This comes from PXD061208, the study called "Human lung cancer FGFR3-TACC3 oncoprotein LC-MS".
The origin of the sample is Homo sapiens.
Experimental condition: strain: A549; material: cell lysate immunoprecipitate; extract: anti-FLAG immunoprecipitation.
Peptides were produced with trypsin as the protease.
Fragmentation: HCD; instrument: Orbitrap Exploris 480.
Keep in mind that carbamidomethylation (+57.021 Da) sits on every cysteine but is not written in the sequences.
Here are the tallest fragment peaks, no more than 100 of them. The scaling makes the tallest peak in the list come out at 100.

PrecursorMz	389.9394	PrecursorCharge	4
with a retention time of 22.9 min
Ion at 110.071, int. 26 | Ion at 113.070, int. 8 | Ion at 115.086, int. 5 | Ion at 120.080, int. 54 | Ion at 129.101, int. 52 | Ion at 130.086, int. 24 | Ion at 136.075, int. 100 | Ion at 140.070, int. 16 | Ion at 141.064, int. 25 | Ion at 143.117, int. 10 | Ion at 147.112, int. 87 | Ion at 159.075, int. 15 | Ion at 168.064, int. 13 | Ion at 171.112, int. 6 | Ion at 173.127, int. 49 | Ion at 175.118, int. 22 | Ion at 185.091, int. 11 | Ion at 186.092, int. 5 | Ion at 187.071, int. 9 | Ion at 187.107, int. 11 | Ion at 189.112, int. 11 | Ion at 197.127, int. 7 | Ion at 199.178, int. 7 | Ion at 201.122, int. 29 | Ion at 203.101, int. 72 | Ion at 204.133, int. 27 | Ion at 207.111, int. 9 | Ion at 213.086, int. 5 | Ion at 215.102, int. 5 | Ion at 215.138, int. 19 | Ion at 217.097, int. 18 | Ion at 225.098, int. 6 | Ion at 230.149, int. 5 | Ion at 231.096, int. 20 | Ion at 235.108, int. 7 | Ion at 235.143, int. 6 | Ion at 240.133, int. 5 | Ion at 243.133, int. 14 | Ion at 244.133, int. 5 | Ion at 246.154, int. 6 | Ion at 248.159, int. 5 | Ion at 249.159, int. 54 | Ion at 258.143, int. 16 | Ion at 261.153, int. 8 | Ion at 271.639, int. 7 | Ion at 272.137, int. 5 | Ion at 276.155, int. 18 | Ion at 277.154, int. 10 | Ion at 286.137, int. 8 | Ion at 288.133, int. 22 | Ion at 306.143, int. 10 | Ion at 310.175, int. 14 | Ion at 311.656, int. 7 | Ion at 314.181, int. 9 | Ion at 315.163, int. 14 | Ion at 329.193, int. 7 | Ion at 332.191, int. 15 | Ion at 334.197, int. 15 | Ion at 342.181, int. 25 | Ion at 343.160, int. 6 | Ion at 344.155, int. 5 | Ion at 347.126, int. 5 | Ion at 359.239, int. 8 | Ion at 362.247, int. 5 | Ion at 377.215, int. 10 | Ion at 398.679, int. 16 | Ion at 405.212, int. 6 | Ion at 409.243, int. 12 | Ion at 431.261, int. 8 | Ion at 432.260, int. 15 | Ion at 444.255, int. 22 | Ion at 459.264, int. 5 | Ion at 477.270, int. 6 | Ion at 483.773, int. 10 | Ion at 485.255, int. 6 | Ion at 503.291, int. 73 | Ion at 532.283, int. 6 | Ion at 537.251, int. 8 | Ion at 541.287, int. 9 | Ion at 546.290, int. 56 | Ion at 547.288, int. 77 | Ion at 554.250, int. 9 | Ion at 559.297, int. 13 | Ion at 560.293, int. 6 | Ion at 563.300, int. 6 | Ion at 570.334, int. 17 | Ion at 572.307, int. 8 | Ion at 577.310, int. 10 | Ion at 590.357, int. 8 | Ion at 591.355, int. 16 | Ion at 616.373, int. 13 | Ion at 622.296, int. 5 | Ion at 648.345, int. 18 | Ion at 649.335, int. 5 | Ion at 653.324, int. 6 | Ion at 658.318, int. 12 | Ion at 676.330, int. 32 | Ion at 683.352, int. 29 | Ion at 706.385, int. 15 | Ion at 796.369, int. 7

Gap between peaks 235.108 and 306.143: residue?
The gap comes to 71.035. The residue that fits is alanine (A), residue mass 71.037.

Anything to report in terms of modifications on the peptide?
The answer is no.

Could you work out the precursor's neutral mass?
1555.728 Da, where the mass equals 4 times (m/z − 1.00728).

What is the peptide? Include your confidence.
FSAVQDISSHSHNK
Estimated probability: 0.99

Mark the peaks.
y1 at 147.11 | y2 at 261.15 | y4 at 485.26 | y5 at 622.30 | y5^2 at 311.66 | y7 at 796.37 | b2 at 235.11 | b3 at 306.14 | b4 at 405.21 | y1-H2O at 129.10 | y1-NH3 at 130.09 | y2-NH3 at 244.13 | y12-NH3^2 at 653.32 | b2-H2O at 217.10 | b3-H2O at 288.13 | a2 at 207.11 | a4 at 377.22 | imm. H at 110.07 | imm. F at 120.08

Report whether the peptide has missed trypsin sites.
No, none.